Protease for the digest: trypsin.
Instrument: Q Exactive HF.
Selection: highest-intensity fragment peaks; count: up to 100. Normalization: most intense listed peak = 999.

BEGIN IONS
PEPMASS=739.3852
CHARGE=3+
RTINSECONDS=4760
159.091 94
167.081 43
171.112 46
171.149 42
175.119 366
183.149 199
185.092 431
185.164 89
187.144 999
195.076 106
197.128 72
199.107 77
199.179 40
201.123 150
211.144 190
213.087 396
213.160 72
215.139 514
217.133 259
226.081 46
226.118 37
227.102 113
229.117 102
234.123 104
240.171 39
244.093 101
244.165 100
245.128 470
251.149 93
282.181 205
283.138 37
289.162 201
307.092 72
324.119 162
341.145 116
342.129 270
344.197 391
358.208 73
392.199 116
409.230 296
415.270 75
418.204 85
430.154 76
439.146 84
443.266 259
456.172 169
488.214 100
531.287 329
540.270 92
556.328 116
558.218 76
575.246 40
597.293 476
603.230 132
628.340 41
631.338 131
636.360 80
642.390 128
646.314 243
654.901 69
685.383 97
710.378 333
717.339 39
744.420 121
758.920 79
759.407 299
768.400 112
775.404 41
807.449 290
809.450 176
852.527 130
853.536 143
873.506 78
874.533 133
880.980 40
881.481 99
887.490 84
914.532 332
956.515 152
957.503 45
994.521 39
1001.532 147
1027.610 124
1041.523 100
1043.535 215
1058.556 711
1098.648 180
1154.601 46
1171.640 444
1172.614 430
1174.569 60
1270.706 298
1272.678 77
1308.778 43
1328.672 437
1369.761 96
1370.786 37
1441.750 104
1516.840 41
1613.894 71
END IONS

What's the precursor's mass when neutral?
Evaluating 3 × (m/z − 1.00728) gives 2215.134 Da.

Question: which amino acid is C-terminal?
Arginine (R)

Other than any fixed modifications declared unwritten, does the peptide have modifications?
The answer is no.

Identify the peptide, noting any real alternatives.
DPENFPFVVIGNKIDLENR (very high)

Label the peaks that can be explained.
y1 175.12
a2 185.09
b2-H2O 195.08
b2 213.09
y2 289.16
b3-H2O 324.12
int(PEN) 341.15
b3 342.13
int(PFV) 344.20
y3 418.20
b4-NH3 439.15
int(PFVV) 443.27
b4 456.17
int(PENF) 488.21
y4 531.29
a5 575.25
b5 603.23
y5 646.31
y12 2+ 685.38
y13 2+ 758.92
y6 759.41
y14 2+ 807.45
y15 2+ 880.98
y7 887.49
y8 1001.53
y9-NH3 1041.52
y9 1058.56
y10-NH3 1154.60
y10 1171.64
y11 1270.71
y12 1369.76
y13 1516.84
y14 1613.89

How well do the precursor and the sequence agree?
Error +2.9 ppm vs. calculated m/z 739.3831.

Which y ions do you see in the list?
y1, y2, y3, y4, y5, y6, y7, y8, y9, y10, y11, y12, y13, y14 and y15.